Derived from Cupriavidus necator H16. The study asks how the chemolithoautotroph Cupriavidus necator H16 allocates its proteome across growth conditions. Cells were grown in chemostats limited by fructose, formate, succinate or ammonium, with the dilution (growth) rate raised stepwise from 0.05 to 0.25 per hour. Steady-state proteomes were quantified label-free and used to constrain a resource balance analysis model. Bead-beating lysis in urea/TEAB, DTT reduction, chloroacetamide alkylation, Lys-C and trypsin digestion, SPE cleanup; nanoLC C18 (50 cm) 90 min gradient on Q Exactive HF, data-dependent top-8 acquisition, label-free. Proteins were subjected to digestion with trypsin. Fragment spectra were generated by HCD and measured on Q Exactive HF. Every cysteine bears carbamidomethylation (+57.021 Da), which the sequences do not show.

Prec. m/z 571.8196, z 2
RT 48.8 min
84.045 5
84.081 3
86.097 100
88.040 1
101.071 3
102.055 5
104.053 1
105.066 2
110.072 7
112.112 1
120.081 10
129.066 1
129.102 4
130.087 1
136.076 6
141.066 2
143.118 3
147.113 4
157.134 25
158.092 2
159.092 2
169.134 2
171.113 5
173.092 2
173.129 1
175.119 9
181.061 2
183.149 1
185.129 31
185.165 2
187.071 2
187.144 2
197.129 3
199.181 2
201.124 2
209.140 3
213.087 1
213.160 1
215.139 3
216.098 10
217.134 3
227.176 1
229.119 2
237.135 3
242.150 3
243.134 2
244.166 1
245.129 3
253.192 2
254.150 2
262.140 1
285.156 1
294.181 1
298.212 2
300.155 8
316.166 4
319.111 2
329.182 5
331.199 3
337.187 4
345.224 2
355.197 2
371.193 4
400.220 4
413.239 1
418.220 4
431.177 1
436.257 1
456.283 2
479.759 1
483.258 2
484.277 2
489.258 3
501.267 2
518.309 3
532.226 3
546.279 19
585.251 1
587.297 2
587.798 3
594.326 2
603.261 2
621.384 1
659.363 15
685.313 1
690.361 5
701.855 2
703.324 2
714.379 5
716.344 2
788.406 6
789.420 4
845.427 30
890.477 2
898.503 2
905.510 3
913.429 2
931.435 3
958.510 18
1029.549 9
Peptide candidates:
* IALGELGAGWR | 0.50
* LALGELGAGWR | 0.50
Measured neutral mass: 1141.625 Da
Assignments for the first candidate: 175.12: y1 +R, 418.22: y3 +GW, 489.26: y4 +A, 546.28: y5 +G, 659.36: y6 +L, 788.41: y7 +E, 845.43: y8 +G, 958.51: y9 +L, 479.76: y9(2+), 1029.55: y10 +A, 185.13: b2 +IA, 298.21: b3 +L, 484.28: b5 +GE, 158.09: y1-NH3, 157.13: a2, 456.28: a5, 101.07: int GA-CO, 129.07: int GA, 143.12: int LG-CO, 171.11: int LG, 187.07: int GE, 215.14: int EL-CO, 242.15: int ALG, 243.13: int EL, 300.16: int LGE, 371.19: int ALGE, 413.24: int LGEL, 84.05: imm. E-H2O, 86.10: imm. L/I, 102.06: imm. E, 159.09: imm. W